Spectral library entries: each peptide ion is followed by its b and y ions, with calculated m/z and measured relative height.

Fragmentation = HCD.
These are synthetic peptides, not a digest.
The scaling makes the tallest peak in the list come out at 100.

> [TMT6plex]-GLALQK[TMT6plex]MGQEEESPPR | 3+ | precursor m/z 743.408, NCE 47
175.119[58] "y1", 272.172[22] "y2", 287.192[89] "b1", 369.224[59] "y3", 400.276[91] "b2",
456.257[70] "y4", 471.313[100] "b3", 535.360[29] "b6 2+", 584.397[38] "b4", 585.299[14] "y5",
600.881[9] "b7 2+", 629.391[10] "b8 2+", 693.421[9] "b9 2+", 712.456[24] "b5", 714.342[11] "y6",
757.942[6] "b10 2+", 822.463[5] "b11 2+", 843.384[3] "y7", 1028.464[8] "y9", 1159.505[6] "y10"

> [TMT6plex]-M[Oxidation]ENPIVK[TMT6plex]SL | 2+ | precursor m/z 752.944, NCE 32
377.206[41] "b1", 506.248[47] "b2", 576.392[96] "y3", 620.291[64] "b3", 643.881[76] "b7 2+",
675.460[67] "y4", 687.397[45] "b8 2+", 717.344[5] "b4", 788.544[11] "y5", 830.428[22] "b5",
885.597[100] "y6", 929.496[18] "b6", 999.640[48] "y7", 1128.683[33] "y8", 1286.754[40] "b7"

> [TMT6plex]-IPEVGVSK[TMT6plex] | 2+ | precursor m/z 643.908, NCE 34
343.254[100] "b1", 376.276[7] "y1", 463.308[15] "y2", 472.784[7] "y7 2+", 562.376[3] "y3",
569.350[7] "b3", 619.398[17] "y4", 668.418[4] "b4", 718.466[11] "y5", 725.440[1] "b5",
824.508[2] "b6", 847.509[2] "y6", 944.561[64] "y7"

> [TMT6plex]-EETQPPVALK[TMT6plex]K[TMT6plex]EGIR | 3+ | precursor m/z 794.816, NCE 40
175.119[65] "y1", 288.203[4] "y2", 345.224[54] "y3", 359.213[69] "b1", 474.267[11] "y4",
488.255[75] "b2", 589.303[64] "b3", 594.895[4] "y6 2+", 651.437[5] "y7 2+", 686.956[9] "y8 2+",
717.362[100] "b4", 785.016[16] "y10 2+", 814.414[5] "b5", 831.525[10] "y5", 833.543[60] "y11 2+",
897.572[3] "y12 2+", 948.096[5] "y13 2+", 1010.536[4] "b7", 1012.617[6] "y14 2+", 1081.573[3] "b8",
1104.664[12] "b14 2+", 1188.783[4] "y6", 1301.867[6] "y7", 1372.904[7] "y8", 1471.972[4] "y9",
1569.025[5] "y10", 1666.078[6] "y11"

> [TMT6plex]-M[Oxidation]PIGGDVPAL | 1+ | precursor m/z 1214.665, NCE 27
300.192[5] "y3", 377.206[32] "b1", 399.260[1] "y4", 474.258[1] "b2", 587.342[16] "b3",
644.364[8] "b4", 701.385[5] "b5", 816.412[64] "b6", 838.467[36] "y9", 915.481[100] "b7",
1012.534[3] "b8", 1083.571[10] "b9"

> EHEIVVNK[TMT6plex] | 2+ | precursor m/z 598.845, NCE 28
267.109[71] "b2", 376.276[33] "y1", 396.151[67] "b3", 490.319[76] "y2", 509.235[35] "b4",
589.387[100] "y3", 608.304[43] "b5", 688.456[89] "y4", 707.372[12] "b6", 801.540[45] "y5",
930.582[44] "y6"

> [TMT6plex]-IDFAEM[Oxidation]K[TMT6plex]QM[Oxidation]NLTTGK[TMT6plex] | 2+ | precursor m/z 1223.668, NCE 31
343.254[33] "b1", 376.276[33] "y1", 433.297[67] "y2", 458.281[100] "b2", 534.345[56] "y3",
605.350[11] "b3", 635.393[56] "y4", 676.387[33] "b4", 748.477[22] "y5", 805.429[44] "b5",
821.457[11] "y10 2+", 862.520[22] "y6", 952.465[11] "b6", 995.031[56] "y13 2+", 1009.555[11] "y7",
1052.545[22] "y14 2+", 1437.781[11] "b8"

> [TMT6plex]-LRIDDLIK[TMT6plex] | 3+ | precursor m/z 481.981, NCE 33
245.184[2] "y2 2+", 250.181[5] "b2 2+", 343.254[2] "b1", 364.237[62] "b4 2+", 376.276[48] "y1",
421.750[100] "b5 2+", 478.292[10] "b6 2+", 489.360[31] "y2", 534.834[8] "b7 2+", 602.444[38] "y3",
717.471[24] "y4", 832.498[2] "y5", 842.493[4] "b5", 955.577[2] "b6"

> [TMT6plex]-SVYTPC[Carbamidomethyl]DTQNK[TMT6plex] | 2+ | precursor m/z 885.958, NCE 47
317.202[100] "b1", 376.276[16] "y1", 416.271[60] "b2", 490.319[12] "y2", 579.334[29] "b3",
618.377[4] "y3", 680.382[9] "b4", 719.425[7] "y4", 834.452[2] "y5", 994.482[1] "y6",
1091.535[2] "y7"

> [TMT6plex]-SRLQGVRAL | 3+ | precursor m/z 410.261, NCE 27
132.102[47] "y1", 203.139[26] "y2", 237.155[52] "b2 2+", 258.169[2] "y5 2+", 293.697[7] "b3 2+",
317.202[9] "b1", 322.198[3] "y6 2+", 357.727[15] "b4 2+", 359.240[19] "y3", 378.740[3] "y7 2+",
386.237[35] "b5 2+", 435.772[35] "b6 2+", 456.791[3] "y8 2+", 458.309[17] "y4", 513.822[2] "b7 2+",
515.330[100] "y5", 586.387[16] "b3", 643.389[19] "y6", 756.473[10] "y7"

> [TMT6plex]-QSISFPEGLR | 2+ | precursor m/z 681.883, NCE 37
175.119[98] "y1", 288.203[5] "y2", 345.224[100] "y3", 358.229[73] "b1", 445.261[60] "b2",
474.267[3] "y4", 558.345[44] "b3", 571.320[35] "y5", 645.377[90] "b4", 718.388[16] "y6",
792.445[70] "b5", 805.420[33] "y7", 889.498[2] "b6", 918.504[21] "y8", 1005.536[61] "y9",
1018.541[22] "b7", 1075.562[19] "b8", 1188.646[21] "b9"